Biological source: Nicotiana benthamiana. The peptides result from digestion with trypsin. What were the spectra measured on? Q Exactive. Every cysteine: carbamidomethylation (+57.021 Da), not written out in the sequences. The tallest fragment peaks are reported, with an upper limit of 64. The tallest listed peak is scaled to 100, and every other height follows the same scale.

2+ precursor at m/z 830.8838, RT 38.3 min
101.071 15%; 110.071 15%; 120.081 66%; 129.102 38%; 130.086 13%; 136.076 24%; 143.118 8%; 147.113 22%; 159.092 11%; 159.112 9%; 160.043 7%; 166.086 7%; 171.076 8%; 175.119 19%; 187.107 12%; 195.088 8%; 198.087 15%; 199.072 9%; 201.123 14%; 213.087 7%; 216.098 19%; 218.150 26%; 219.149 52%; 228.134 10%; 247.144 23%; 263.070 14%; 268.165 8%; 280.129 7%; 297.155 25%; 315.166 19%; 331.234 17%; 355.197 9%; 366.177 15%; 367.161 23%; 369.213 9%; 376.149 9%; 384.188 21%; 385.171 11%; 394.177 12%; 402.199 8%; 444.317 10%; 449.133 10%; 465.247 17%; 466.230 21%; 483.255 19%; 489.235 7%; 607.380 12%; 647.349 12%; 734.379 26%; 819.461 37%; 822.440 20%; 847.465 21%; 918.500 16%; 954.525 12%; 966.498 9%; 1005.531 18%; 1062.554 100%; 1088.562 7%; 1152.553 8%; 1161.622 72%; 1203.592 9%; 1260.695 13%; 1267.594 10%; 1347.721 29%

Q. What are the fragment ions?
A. imm F at 120.081 | a2 at 219.149 | y1-H2O at 129.102 | y7 at 819.461 | y2 at 218.150 | imm Y at 136.076 | b2 at 247.144 | y1 at 147.113 | y3 at 331.234 | y2-NH3 at 201.123 | y1-NH3 at 130.086 | y5 at 607.380 | b3 at 394.177 | internal M(ox)DGE at 449.133 | y4 at 444.317 | y11 at 1267.594 | y8 at 966.498 | y11-CH4SO at 1203.592 | internal PDY at 376.149 | y10 at 1152.553 | y10-CH4SO at 1088.562 | internal PDYL at 489.235

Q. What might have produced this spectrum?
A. FVM(ox)DGEM(ox)PDYLLAK
Estimated confidence: almost certain, 99%

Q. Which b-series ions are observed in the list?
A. b2 and b3.

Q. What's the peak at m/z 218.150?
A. The peak at m/z 218.150 belongs to y2, i.e. the last 2 residues (AK), charge 1+.